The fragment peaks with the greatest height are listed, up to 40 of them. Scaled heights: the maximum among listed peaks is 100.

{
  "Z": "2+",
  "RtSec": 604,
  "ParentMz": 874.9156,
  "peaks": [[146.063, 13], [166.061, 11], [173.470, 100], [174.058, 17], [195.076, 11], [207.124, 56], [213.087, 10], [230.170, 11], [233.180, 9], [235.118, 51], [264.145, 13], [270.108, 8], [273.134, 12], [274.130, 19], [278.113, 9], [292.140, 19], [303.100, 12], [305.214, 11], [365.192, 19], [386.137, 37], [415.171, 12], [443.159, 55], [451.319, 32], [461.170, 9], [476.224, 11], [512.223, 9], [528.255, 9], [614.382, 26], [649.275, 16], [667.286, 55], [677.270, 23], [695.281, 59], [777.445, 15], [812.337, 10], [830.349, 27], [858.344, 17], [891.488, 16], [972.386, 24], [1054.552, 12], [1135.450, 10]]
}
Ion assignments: 451.319 y1 | 614.382 y2 | 777.445 y3 | 891.488 y4 | 1054.552 y5 | 174.058 b1 | 303.100 b2 | 461.170 b4 | 695.281 b6 | 858.344 b7 | 972.386 b8 | 1135.450 b9 | 386.137 b3-H2O | 443.159 b4-H2O | 677.270 b6-H2O | 146.063 a1 | 667.286 a6 | 830.349 a7 | 207.124 internal PH-CO | 235.118 internal PH | 278.113 internal YN | 292.140 internal GPH | 415.171 internal HYN | 512.223 internal PHYN | 305.214 intact tag
Sequence: [Acetyl]-METGPHYNYYK[iTRAQ8plex]
Certainty: firm
Molecular formula: C73[13C]7H113N18[15N]O23S; Monoisotopic mass: 1747.8183 Da; From protein: Arginase (CAR1, P00812); Position in protein: 1-11; Taxon: Saccharomyces cerevisiae; Precursor neutral mass: 1747.817 Da; Order not fixed by the main ion series: T3-G4, P5-H6

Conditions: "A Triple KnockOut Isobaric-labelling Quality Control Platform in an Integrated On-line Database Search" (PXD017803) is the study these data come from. The sample under study is from Saccharomyces cerevisiae. The protease used was trypsin. Fragmentation mode: HCD.